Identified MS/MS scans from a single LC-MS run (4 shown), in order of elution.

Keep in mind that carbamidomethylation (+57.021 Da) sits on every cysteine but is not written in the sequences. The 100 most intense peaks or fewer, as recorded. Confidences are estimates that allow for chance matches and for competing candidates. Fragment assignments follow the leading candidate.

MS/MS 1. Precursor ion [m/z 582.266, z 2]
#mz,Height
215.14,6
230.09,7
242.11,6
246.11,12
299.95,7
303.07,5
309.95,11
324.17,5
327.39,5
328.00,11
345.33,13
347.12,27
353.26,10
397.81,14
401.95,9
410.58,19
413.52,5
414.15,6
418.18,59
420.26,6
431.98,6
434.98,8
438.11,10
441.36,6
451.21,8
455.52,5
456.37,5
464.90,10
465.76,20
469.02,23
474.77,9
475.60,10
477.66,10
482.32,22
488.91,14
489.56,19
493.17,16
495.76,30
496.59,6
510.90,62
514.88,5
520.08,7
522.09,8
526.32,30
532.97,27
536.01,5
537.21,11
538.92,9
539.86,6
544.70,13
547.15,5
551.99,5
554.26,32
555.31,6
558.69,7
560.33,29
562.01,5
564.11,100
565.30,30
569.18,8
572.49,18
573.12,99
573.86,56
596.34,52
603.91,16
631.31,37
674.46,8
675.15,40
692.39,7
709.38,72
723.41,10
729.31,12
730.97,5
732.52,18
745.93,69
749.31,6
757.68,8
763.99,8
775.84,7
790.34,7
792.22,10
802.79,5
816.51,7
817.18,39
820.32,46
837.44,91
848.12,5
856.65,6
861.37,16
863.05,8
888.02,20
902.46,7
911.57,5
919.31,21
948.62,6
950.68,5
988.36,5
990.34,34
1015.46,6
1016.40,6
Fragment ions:
y3 +AEK: 347.12
y4 +A: 418.18
y6 +AA: 560.33
y7 +A: 631.31
y8 +T: 732.52
y9 +E: 861.37
y10 +E: 990.34
y10(2+): 495.76
b2 +[+42.0106]-ME: 303.07
b3 +E: 431.98
b4 +T: 532.97
b6 +AA: 675.15
b8 +AA: 817.18
b3-H2O: 414.15
precursor-H2O(2+): 573.12
Best hit: [+42.0106]-MEETAAAAAEK (confidence 0.99)
Chemical formula: C47H78N12O20S
Explained intensity: 26%
Cleavages seen: 8 of 10
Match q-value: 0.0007
From protein: Os06g0703800 protein (Os06g0703800, B9FQS5)
Protein's organism: Oryza sativa

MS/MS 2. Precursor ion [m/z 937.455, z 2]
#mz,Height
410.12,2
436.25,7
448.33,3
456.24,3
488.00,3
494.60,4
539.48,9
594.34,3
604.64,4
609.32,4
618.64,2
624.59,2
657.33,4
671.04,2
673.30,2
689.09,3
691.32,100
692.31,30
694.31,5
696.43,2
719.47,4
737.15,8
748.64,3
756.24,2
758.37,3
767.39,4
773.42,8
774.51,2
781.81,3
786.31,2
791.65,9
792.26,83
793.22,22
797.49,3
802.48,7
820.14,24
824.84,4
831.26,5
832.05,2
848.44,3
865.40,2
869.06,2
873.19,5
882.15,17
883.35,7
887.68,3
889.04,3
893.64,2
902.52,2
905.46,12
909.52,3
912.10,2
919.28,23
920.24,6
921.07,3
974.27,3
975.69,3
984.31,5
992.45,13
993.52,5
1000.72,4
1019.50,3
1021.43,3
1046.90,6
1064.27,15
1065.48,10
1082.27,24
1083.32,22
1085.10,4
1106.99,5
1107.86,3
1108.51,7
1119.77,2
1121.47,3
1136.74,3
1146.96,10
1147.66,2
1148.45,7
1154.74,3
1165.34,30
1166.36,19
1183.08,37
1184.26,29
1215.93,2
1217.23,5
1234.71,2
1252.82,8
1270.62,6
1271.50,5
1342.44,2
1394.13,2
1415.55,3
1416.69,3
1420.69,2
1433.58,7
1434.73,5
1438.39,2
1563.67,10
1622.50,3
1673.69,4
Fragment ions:
y4: 436.25
y6 +SA: 594.34
y7 +P: 691.32
y8 +T: 792.26
y9 +L: 905.46
y10 +S: 992.45
y12 +YD: 1270.62
y13 +Y: 1433.58
b6: 767.39
b7 +D: 882.15
b9 +SL: 1082.27
y7-H2O: 673.30
y13-H2O: 1415.55
b9-H2O: 1064.27
b10-H2O: 1165.34
b13-H2O: 1420.69
y7 M+1: 692.31
y8 M+1: 793.22
b7 M+1: 883.35
y10 M+1: 993.52
b10-H2O M+1: 1166.36
y12 M+1: 1271.50
y13 M+1: 1434.73
Best hit: VLVEYYDSLTPSADSSK (confidence 0.99)
Chemical formula: C83H128N18O31
Explained intensity: 50%
Cleavages seen: 9 of 16
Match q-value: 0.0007

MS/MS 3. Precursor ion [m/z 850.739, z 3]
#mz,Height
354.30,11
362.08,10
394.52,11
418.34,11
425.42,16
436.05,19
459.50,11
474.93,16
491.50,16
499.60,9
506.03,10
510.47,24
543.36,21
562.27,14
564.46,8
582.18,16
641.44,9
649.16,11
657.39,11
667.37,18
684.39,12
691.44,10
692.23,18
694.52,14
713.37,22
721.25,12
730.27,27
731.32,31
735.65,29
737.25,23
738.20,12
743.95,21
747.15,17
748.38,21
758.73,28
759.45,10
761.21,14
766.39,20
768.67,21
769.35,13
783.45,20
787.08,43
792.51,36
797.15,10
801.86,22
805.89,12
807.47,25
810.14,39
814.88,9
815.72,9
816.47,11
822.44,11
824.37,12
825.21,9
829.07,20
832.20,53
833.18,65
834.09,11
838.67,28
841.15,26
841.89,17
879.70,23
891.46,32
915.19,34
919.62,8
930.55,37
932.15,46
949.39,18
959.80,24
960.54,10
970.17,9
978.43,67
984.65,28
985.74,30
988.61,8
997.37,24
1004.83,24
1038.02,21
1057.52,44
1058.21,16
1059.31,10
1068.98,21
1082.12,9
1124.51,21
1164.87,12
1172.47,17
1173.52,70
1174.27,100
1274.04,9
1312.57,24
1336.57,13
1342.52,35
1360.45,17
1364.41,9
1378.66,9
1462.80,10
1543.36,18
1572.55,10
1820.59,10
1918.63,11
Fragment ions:
y4: 418.34
y6 +SG: 562.27
y7 +E: 691.44
y8 +T: 792.51
y9 +W: 978.43
y14(2+): 761.21
y15(2+) +P: 810.14
y16(2+) +Y: 891.46
y18(2+) +PE: 1004.83
b5: 543.36
b7 +PE: 769.35
b12: 1360.45
b13(2+) +V: 730.27
b14 +L: 1572.55
b14(2+): 787.08
b16(2+) +WT: 930.55
b20(2+): 1124.51
b21(2+) +V: 1174.27
b19-H2O(2+): 1058.21
Best hit: LAPFNPEYPDESVLWTESGDVGK (confidence 0.99)
Chemical formula: C116H168N26O39
Explained intensity: 27%
Cleavages seen: 13 of 22
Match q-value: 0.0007

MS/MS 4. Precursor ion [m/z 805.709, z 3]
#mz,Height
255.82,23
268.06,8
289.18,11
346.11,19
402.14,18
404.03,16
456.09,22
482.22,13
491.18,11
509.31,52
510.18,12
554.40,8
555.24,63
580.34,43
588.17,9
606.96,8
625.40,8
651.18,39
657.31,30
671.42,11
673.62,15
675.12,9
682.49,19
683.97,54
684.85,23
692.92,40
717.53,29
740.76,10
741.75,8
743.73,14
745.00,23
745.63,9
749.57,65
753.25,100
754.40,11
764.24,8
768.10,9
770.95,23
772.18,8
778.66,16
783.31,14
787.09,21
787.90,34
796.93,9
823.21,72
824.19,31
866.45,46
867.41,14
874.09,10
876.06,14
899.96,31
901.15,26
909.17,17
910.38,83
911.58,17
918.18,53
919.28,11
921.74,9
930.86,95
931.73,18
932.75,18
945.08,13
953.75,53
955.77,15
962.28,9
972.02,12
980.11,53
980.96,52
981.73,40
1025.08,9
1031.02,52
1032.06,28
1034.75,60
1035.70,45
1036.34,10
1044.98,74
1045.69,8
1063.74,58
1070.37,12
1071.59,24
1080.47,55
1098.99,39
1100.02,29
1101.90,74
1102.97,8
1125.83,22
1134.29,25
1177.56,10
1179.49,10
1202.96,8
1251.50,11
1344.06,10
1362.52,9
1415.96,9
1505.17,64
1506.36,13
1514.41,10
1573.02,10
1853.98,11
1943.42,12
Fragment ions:
y3 +AAK: 289.18
y4 +G: 346.11
y5 +Y: 509.31
y6 +A: 580.34
y7 +A: 651.18
y10 +SGD: 910.38
y13(2+) +CAA: 606.96
y14(2+) +T: 657.31
y15(2+) +A: 692.92
y16(2+) +L: 749.57
y18(2+) +SF: 866.45
y19(2+) +E: 930.86
y21(2+) +EV: 1044.98
y22(2+) +A: 1080.47
b5: 456.09
b6 +V: 555.24
b13(2+): 682.49
b16(2+) +AAS: 796.93
b20(2+): 953.75
b22(2+) +YG: 1063.74
y22-H2O(2+): 1071.59
b16-H2O(2+): 787.90
b18-H2O(2+): 874.09
b20-H2O(2+): 945.08
y5-H2O or y11(2+): 491.18
b15(2+) or b8-H2O: 753.25
y9 or y17(2+): 823.21
b19(2+) or b9: 918.18
y5 M+1: 510.18
Best hit: [+42.0106]-AAAAEVESFLATCAASGDAAYGAAK (confidence 0.99)
Chemical formula: C103H159N27O38S
Explained intensity: 46%
Cleavages seen: 17 of 24
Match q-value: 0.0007
From protein: methionine S-methyltransferase (Os05g0105000, Q65XI9)
Protein's organism: Oryza sativa

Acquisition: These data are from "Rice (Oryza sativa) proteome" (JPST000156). Taxon: Oryza sativa. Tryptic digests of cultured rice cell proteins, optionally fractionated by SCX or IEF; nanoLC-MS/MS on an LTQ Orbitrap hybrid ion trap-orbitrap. The sample: material: undifferentiated cultured cells; extract: tryptic digest; fraction: SCX flow-through. The protein sample was treated with trypsin for digestion. Recorded with CID fragmentation (instrument: LTQ Orbitrap). Fragments were measured at unit resolution, so match them within 0.5 m/z.